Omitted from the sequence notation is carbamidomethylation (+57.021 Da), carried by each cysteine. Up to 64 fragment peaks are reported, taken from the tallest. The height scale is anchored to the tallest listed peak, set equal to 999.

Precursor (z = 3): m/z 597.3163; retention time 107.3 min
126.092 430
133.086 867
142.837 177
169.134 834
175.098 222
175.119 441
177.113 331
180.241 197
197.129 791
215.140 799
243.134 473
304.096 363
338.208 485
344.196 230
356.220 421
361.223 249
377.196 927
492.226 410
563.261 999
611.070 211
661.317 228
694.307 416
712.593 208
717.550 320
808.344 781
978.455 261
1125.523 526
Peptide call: EILIPVFK(+42.01)NMADAMR
Probability correct: 0.99
PTMs: acetylation on K8
Elemental formula: C80H132N20O22S2
Theoretical neutral mass: 1788.9266 Da
Precursor error: +0.2 ppm
Bond coverage: 11 of 14
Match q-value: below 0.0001
From protein: ATP-citrate synthase (ACLY, P53396)
Observed mass: 1788.927 Da
Explained peaks:
| m/z | ion |
|---|---|
| 126.09 | K(ac)-NH3 immonium |
| 169.13 | int PV-CO |
| 175.12 | y1 |
| 197.13 | int PV |
| 215.14 | a2 |
| 243.13 | b2 |
| 338.21 | b3-H2O |
| 344.20 | int PVF |
| 356.22 | b3 |
| 377.20 | y3 |
| 492.23 | y4 |
| 563.26 | y5 |
| 661.32 | y11++ |
| 694.31 | y6 |
| 808.34 | y7 |
| 978.46 | y8 |
| 1125.52 | y9 |

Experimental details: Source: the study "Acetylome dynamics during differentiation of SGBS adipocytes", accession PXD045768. The specimen is from Homo sapiens. Conditions of this sample: strain: SGBS; material: differentiating adipocytes (cells); treatment: adipogenic differentiation; extract: acetyl-lysine immunoaffinity enriched peptides. Digestion enzyme: trypsin. The instrument was Q Exactive HF.